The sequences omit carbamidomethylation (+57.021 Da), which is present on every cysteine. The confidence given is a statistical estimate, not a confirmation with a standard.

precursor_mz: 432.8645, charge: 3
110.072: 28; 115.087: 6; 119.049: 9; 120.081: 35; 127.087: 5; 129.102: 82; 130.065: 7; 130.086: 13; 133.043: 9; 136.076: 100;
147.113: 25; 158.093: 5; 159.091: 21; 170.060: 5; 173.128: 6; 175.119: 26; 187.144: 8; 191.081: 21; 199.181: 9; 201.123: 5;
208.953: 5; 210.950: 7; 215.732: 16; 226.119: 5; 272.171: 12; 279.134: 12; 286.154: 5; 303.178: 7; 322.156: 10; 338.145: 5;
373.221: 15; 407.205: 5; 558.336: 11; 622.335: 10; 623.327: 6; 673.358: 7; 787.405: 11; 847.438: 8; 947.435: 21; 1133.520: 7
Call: YWCNDGKTPR, confident
Modifications: only the fixed ones
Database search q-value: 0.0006
Measured neutral mass: 1295.572 Da
Order not shown by the fragments: G6-K7
Fragment matches:
| m/z | ion |
|---|---|
| 175.12 | y(1) |
| 272.17 | y(2) |
| 373.22 | y(3) |
| 558.34 | y(5) |
| 673.36 | y(6) |
| 787.41 | y(7) |
| 947.44 | y(8) |
| 1133.52 | y(9) |
| 158.09 | y(1)-NH3 |
| 322.16 | a(2) |
| 133.04 | imm(C(cam)) |
| 136.08 | imm(Y) |
| 159.09 | imm(W) |

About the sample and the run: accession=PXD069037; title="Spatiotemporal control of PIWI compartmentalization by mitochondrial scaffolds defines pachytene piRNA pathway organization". The sample was prepared from Mus musculus. Digest: trypsin. The experiment used Q Exactive as its mass spectrometer. Processing: isotope clusters collapsed and converted to charge 1; other peaks left as measured.